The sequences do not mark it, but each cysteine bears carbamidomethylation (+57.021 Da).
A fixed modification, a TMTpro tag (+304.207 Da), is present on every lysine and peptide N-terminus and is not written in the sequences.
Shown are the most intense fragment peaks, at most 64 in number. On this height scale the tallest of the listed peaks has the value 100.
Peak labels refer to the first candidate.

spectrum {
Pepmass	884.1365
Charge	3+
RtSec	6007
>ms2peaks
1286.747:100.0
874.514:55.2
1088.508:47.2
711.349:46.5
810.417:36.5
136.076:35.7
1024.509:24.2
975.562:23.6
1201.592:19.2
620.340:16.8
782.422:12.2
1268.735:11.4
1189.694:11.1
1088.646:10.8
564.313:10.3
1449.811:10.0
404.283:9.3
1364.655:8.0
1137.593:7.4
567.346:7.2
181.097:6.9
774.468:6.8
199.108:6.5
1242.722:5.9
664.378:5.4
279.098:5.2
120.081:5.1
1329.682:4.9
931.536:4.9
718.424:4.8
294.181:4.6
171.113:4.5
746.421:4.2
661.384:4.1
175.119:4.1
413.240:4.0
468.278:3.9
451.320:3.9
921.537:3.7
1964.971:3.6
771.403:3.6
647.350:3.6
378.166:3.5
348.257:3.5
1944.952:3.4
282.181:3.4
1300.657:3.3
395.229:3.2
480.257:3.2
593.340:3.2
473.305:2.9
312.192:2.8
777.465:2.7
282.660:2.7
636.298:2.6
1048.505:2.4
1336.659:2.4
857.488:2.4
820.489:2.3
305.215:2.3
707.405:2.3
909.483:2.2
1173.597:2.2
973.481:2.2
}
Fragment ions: 175.119 -> y1, 480.257 -> y4, 593.340 -> y5, 664.378 -> y6, 777.465 -> y7, 874.514 -> y8, 975.562 -> y9, 1088.646 -> y10, 1189.694 -> y11, 1286.747 -> y12, 1449.811 -> y13, 404.283 -> b1, 564.313 -> b2, 711.349 -> b3, 810.417 -> b4, 973.481 -> b5, 1088.508 -> b6, 1201.592 -> b7, 1364.655 -> b8, 647.350 -> y6-NH3, 857.488 -> y8-NH3, 1268.735 -> y12-H2O, 746.421 -> b4-CH4SO, 909.483 -> b5-CH4SO, 1024.509 -> b6-CH4SO, 1137.593 -> b7-CH4SO, 1300.657 -> b8-CH4SO, 782.422 -> a4, 1173.597 -> a7, 1336.659 -> a8, 171.113 -> int(PT-CO), 181.097 -> int(PT-H2O), 199.108 -> int(PT), 279.098 -> int(YD), 282.181 -> int(PLA), 294.181 -> int(PTL-H2O), 312.192 -> int(PTL), 378.166 -> int(VYD), 413.240 -> int(PTLT), 136.076 -> imm(Y), 305.215 -> whole tag
Best match: VCM[Oxidation]VYDLYPTLTPLAIAYAR
Reliability: very strong
PTMs: oxidation on M3; Calculated monoisotopic mass: 2649.3871 Da; Precursor error: +0.2 ppm; Backbone bonds with an ion: 17 of 19; Protein match: Bifunctional purine biosynthesis protein ATIC (Atic, O35567); Location: 286-305; Organism: Rattus norvegicus; Precursor neutral mass: 2649.388 Da

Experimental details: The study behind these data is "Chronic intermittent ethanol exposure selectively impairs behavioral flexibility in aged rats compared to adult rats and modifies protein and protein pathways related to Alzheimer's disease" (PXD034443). Sample organism: Rattus norvegicus. Conditions of this sample: material: hippocampus; time: young adult (8 weeks old at start); tmt mix: ethanol gavage and water gavage rats; fraction: 16. Digest: trypsin. MS instrument: Q Exactive HF.